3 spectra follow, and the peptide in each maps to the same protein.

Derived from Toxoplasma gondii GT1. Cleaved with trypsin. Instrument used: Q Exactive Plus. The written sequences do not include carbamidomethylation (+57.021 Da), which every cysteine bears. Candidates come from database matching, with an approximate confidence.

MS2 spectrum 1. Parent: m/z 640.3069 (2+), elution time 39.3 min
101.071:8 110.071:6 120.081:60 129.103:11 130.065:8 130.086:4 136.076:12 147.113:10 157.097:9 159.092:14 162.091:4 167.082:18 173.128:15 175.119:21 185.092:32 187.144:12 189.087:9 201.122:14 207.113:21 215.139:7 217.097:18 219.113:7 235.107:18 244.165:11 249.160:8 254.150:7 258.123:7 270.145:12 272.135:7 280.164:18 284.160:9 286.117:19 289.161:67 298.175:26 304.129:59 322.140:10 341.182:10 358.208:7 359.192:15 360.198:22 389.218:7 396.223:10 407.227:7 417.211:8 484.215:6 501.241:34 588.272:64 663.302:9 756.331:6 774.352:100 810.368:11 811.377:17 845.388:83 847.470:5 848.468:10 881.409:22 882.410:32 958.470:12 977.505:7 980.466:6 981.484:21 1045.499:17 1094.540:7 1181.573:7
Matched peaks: y1+ = 175.119, y2+ = 289.161, y4+ = 501.241, y5+ = 588.272, y6+ = 774.352, y7+ = 845.388, y8+ = 958.470, y9+ = 1045.499, b2+ = 235.107, b3+ = 322.140, y2-NH3+ = 272.135, y4-NH3+ = 484.215, b2-H2O+ = 217.097, b3-H2O+ = 304.129, b4-H2O+ = 417.211, a2+ = 207.113, int(SP-CO) = 157.097, int(SP-H2O) = 167.082, int(SL-CO) = 173.128, int(SP) = 185.092, int(SL) = 201.122, int(AW) = 258.123, int(SSLA) = 359.192, immonium F = 120.081, immonium W = 159.092
Possible identities:
#1 FSSLAWSPDNR - secure

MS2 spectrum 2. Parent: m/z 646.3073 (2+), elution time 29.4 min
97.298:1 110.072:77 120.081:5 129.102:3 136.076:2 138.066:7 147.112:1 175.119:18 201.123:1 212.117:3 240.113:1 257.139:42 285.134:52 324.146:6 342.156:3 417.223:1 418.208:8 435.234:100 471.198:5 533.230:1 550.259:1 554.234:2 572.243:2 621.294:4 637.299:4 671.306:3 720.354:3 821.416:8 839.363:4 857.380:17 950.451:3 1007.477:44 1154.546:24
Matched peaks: y1+ = 175.119, y3+ = 435.234, y4+ = 550.259, y5+ = 621.294, y7+ = 821.416, y8+ = 950.451, y9+ = 1007.477, y10+ = 1154.546, b2+ = 285.134, b3+ = 342.156, b4+ = 471.198, b5+ = 572.243, b6+ = 671.306, b8+ = 857.380, y3-H2O+ = 417.223, y3-NH3+ = 418.208, y4-NH3+ = 533.230, b3-H2O+ = 324.146, b5-H2O+ = 554.234, b8-H2O+ = 839.363, a2+ = 257.139, p-H2O++ = 637.299, int(TV) = 201.123, immonium H = 110.072, immonium F = 120.081, immonium Y = 136.076
Possible identities:
#1 HFGETVADPYR - secure

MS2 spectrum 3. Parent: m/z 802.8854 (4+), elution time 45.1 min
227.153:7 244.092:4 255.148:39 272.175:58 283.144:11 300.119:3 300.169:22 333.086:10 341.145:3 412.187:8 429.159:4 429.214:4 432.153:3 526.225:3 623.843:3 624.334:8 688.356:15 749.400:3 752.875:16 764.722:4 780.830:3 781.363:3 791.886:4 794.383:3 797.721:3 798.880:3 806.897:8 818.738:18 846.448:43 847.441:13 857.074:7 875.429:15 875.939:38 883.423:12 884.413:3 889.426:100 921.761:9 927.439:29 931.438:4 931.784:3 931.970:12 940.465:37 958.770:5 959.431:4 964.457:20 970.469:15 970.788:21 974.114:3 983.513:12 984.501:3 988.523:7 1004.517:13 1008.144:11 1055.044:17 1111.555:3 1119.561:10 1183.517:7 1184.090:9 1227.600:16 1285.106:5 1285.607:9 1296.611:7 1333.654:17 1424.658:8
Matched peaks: y10++ = 623.843, y11++ = 688.356, y12++ = 752.875, y14++ = 875.939, y15++ = 940.465, y16++ = 1004.517, y17++ = 1055.044, y18++ = 1119.561, y19++ = 1184.090, y20++ = 1227.600, y20+++ = 818.738, y21++ = 1285.106, y21+++ = 857.074, y22++ = 1333.654, y22+++ = 889.426, y23+++ = 927.439, y24+++ = 970.469, y25+++ = 1008.144, b2+ = 300.169, b3+ = 429.214, y15-NH3++ = 931.970, b4-NH3+ = 526.225, a2+ = 272.175, int(EN) = 244.092, int(PDS) = 300.119, int(ENP) = 341.145, int(PDSE) = 429.159, y21++ M+1 = 1285.607
Possible identities:
#1 WLENPDSEETKEFVEEQNNVSRPLYR - secure

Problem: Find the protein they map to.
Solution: Prolyl endopeptidase (TGGT1_286120, S7W343).

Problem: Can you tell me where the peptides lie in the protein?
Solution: HFGETVADPYR (120-130), WLENPDSEETKEFVEEQNNVSRPLYR (131-156), FSSLAWSPDNR (274-284).

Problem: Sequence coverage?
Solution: They cover 6% of the protein, 48 of its 825 residues.